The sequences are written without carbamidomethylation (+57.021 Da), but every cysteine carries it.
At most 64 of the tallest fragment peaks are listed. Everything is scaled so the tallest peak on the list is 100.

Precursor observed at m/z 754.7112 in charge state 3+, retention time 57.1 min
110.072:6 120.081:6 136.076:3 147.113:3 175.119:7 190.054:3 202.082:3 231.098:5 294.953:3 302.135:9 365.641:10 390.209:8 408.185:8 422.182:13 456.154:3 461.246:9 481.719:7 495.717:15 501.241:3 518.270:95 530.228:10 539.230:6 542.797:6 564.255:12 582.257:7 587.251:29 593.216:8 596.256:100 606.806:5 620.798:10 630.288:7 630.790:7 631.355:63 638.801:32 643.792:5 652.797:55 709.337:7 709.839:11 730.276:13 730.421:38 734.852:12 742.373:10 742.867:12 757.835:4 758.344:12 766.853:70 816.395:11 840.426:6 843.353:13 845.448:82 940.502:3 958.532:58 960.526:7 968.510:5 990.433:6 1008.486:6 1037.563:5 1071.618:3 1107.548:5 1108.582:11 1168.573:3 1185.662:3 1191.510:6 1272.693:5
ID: (+42.01)-M(+15.99)EHHHLFSNILDVLGASQR
Probability correct: 99%
Competing matches: none found
Modified residues: acetylation on the N-terminus and oxidation on M1
Calculated monoisotopic mass: 2261.1011 Da
Mass error: +4.7 ppm
Matched intensity: 79%
Source protein: Rho guanine nucleotide exchange factor 16 (ARHGEF16, Q5VV41)
Position in protein: 323-341
Organism: Homo sapiens
Precursor neutral mass: 2261.112 Da
Order taken from the database: E2-H3, S17-Q18
Fragment ions: imm. H 110.072, imm. F 120.081, y1 175.119, b1 190.054, int SN 202.082, b5++ 365.641, y3 390.209, b6++ 422.182, b3 456.154, y4 461.246, b7++ 495.717, y5-NH3 501.241, y5 518.270, b8-H2O++ 530.228, b8++ 539.230, b9-H2O++ 587.251, b4 593.216, b9++ 596.256, y6 631.355, b10-H2O++ 643.792, b10++ 652.797, b11++ 709.337, b11++ M+1 709.839, b5 730.276, y7 730.421, b12-NH3++ 758.344, b12++ 766.853, b13++ 816.395, b6 843.353, y8 845.448, y9 958.532, b7 990.433, y10 1071.618, y11 1185.662, b9 1191.510, y12 1272.693

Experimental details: The sample analysed here came from Homo sapiens. Method used for fragmentation: HCD.